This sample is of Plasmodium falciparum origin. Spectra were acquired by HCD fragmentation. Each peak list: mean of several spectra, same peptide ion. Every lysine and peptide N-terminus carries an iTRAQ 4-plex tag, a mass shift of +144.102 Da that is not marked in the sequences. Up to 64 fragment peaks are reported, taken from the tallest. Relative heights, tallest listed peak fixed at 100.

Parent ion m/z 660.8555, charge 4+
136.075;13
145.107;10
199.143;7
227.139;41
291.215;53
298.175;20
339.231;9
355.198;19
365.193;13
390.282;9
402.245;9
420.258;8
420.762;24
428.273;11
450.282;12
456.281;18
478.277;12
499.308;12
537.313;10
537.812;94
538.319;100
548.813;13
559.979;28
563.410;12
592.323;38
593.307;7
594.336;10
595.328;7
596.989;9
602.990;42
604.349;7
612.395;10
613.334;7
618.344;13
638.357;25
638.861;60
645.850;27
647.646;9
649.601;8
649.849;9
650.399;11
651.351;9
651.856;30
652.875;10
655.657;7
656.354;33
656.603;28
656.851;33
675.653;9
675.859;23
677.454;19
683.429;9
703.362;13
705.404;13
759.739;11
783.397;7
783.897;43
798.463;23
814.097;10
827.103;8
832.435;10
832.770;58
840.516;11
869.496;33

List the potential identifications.
GYLNLEEKDTDYAYNKK
Posterior probability: 0.99

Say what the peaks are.
538.319 = y6 2+ isotope; 537.812 = y6 2+; 291.215 = y1; 783.897 = b11 2+; 602.990 = y11 3+; 592.323 = b4; 656.851 = parent-NH3 4+ isotope; 656.354 = parent-H2O 4+; 656.603 = parent-NH3 4+; 559.979 = y10 3+; 645.850 = y8 2+; 420.762 = y4 2+; 675.859 = b9 2+; 677.454 = y3; 456.281 = y5 2+; 703.362 = y9 2+; 365.193 = b2; 705.404 = b5; 618.344 = b8 2+; 136.075 = Imm-Y; 563.410 = y2; 478.277 = b3; 450.282 = a3; 840.516 = y4; 145.107 = tag ion; 339.231 = y3 2+; 402.245 = internal EK; 595.328 = y7 2+

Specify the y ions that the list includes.
y1, y2, y3, y4, y5, y6, y7, y8, y9, y10 and y11.